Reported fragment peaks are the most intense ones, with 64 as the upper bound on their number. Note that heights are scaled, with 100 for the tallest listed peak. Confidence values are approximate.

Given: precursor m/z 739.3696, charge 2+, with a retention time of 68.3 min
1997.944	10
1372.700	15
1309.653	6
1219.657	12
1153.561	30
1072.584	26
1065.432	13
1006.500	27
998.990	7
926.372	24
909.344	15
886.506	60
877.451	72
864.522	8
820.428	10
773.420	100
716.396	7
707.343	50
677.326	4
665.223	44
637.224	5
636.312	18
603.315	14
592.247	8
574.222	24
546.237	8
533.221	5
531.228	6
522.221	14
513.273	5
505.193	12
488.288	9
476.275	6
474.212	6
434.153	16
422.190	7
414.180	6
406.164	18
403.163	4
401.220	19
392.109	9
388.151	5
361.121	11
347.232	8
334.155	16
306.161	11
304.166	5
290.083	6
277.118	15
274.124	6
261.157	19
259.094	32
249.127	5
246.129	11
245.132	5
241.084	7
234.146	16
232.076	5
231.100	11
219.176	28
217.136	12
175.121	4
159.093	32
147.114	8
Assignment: EEFWLGLDNLNK
Certainty: 99%
Chemical formula: C68H100N16O21; Error: -0.2 ppm; Bond coverage: 9 of 11; Protein: Tenascin (TNC, P24821); Protein's organism: Homo sapiens; Neutral mass: 1476.725 Da; Order not shown by the fragments: N9-L10
Fragment annotation:
y1 147.114
y2 261.157
y4 488.288
y5 603.315
y6 716.396
y7 773.420
y8 886.506
y9 1072.584
y10 1219.657
b2 259.094
b3 406.164
b4 592.247
b2-H2O 241.084
b3-H2O 388.151
a2 231.100
imm(W) 159.093

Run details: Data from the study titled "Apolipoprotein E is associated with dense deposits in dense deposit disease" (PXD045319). Biological source: Homo sapiens. The sample: material: laser-microdissected glomeruli (FFPE kidney biopsy); clinical group: dense deposit disease. Proteins were subjected to digestion with trypsin.